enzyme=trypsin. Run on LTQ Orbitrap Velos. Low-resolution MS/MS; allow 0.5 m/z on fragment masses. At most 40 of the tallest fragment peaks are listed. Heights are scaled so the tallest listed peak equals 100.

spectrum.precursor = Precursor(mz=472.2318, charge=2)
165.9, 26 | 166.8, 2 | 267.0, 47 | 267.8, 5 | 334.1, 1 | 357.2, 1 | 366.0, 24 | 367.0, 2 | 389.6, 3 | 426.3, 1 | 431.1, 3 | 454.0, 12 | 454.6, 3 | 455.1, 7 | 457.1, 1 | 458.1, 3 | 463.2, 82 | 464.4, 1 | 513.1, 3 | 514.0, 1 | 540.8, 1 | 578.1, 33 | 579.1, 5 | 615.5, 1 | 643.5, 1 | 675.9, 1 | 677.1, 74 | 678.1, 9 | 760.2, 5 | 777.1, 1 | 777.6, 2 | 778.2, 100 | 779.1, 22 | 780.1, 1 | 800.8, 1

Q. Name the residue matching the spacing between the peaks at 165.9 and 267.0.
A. Observed 101.1, residue mass 101.0, matched to threonine (T).

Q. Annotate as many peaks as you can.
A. {"165.9": "y1", "267.0": "y2", "366.0": "y3", "367.0": "y3 M+1", "431.1": "b4", "463.2": "prec-H2O^2", "513.1": "y4", "514.0": "y4 M+1", "578.1": "b5", "579.1": "b5 M+1", "677.1": "b6", "678.1": "b6 M+1", "760.2": "b7-H2O", "778.2": "b7", "779.1": "b7 M+1"}

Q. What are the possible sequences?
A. FPDAFVTF (95%)

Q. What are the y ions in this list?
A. y1, y2, y3 and y4.